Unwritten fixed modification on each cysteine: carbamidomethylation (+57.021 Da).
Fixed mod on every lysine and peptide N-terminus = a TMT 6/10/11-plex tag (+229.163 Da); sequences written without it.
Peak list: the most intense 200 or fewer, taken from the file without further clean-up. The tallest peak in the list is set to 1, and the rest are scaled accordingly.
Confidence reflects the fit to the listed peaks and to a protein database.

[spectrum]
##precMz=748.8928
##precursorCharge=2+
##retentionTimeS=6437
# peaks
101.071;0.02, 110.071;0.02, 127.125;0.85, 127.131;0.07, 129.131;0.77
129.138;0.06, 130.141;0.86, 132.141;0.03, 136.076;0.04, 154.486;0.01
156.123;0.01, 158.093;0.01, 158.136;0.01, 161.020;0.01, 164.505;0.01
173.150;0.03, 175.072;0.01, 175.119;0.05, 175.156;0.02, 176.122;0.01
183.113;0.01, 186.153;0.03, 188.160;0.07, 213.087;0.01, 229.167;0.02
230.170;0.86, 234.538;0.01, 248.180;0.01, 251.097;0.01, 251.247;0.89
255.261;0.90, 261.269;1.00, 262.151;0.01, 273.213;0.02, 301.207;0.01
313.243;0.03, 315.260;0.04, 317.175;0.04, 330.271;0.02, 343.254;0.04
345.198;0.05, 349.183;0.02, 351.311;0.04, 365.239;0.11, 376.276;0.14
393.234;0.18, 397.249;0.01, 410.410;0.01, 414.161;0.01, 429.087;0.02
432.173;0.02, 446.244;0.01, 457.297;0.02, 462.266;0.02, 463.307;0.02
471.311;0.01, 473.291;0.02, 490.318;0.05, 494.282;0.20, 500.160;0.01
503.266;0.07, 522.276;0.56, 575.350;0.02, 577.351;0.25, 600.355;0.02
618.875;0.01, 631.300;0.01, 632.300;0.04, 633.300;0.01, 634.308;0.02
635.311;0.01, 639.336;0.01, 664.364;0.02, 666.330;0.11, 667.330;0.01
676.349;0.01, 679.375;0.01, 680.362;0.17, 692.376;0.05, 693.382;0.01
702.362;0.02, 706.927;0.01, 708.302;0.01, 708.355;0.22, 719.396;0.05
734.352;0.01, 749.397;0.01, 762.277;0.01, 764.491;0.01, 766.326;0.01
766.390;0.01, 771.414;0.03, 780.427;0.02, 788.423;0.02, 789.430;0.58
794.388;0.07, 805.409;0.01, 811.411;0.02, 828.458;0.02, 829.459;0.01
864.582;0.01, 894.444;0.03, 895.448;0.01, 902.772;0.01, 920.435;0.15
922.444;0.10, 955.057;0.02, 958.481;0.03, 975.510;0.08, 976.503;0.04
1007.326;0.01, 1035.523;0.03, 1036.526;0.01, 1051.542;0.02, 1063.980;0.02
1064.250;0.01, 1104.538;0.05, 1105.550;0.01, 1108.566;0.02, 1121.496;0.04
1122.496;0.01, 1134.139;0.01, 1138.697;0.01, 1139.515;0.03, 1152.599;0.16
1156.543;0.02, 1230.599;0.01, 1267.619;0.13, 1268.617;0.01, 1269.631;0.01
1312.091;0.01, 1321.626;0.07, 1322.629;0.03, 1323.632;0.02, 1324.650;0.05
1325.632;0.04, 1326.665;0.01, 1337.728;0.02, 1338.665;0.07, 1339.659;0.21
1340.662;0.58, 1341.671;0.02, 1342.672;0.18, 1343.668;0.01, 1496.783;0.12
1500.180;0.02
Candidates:
* YEWPDSNK | very strong
Chemical formula: C63[13C]8H103N13[15N]2O20
Calculated mass: 1495.7713 Da
Mass error: -0.2 ppm
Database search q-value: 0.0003
Source protein: Uncharacterized protein (MGAL_10B075731, A0A8B6HFP0)
Residues: 123-130
Neutral mass: 1495.771 Da
Assigned peaks:
mz,ion
376.276,y1
490.318,y2
577.351,y3
692.376,y4
789.430,y5
975.510,y6
393.234,b1
522.276,b2
708.355,b3
805.409,b4
920.435,b5
473.291,y2-NH3
771.414,y5-H2O
958.481,y6-NH3
365.239,a1
494.282,a2
680.362,a3
1496.783,prec
414.161,int. PDSN
136.076,imm Y
230.170,intact tag
127.125,reporter ion
127.131,reporter ion
129.131,reporter ion
129.138,reporter ion
130.141,reporter ion
693.382,y4+i

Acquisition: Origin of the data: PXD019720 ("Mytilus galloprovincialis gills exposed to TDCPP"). Taxonomy: Mytilus galloprovincialis. Conditions of this sample: run type: fraction series; material: gills; mixed conditions: control, solvent control (acetone) and TDCPP 10 µg/L at 7 and 28 days; extract: high pH reversed-phase peptide fraction; fraction: fraction 4. Protease for the digest: trypsin. Spectra from LTQ Orbitrap Elite.